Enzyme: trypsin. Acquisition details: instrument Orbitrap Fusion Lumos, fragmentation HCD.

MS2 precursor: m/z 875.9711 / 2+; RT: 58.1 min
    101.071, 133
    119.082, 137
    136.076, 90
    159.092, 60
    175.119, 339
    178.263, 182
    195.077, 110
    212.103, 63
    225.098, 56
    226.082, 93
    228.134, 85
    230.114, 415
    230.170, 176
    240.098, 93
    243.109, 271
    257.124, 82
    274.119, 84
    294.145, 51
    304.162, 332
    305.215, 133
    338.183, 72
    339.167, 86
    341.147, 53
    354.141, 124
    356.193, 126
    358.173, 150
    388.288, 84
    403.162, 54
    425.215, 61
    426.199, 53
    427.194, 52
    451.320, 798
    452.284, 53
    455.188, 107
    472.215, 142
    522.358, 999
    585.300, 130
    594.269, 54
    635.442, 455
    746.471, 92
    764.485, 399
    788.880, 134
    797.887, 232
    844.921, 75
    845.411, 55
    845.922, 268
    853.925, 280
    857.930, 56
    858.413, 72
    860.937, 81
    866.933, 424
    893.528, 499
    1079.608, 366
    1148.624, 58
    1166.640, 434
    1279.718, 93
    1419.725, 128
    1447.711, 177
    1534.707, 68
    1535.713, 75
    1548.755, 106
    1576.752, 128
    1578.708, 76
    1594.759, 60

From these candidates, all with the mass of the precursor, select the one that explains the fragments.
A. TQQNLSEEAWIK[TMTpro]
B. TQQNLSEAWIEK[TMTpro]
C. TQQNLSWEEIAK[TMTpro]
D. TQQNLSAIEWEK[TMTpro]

C
Series b and y, matched ions: 8 for A, 8 for B, 13 for C and 8 for D.

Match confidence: 99%
Peak labels: 522.36 -> y2 | 451.32 -> y1 | 893.53 -> y5 | 635.44 -> y3 | 1166.64 -> y7 | 230.11 -> b2 | 764.49 -> y4 | 1079.61 -> y6 | 243.11 -> internal QN | 358.17 -> b3 | 472.22 -> b4 | 101.07 -> Imm-Q | 305.22 -> whole tag | 585.30 -> b5 | 356.19 -> internal QNL | 455.19 -> b4-17 | 1279.72 -> y8 | 746.47 -> y4-18 | 228.13 -> internal NL | 274.12 -> internal SW | 257.12 -> internal QQ | 858.41 -> b7 | 212.10 -> b2-18 | 159.09 -> Imm-W | 1148.62 -> y7-18 | 403.16 -> internal SWE | 341.15 -> b3-17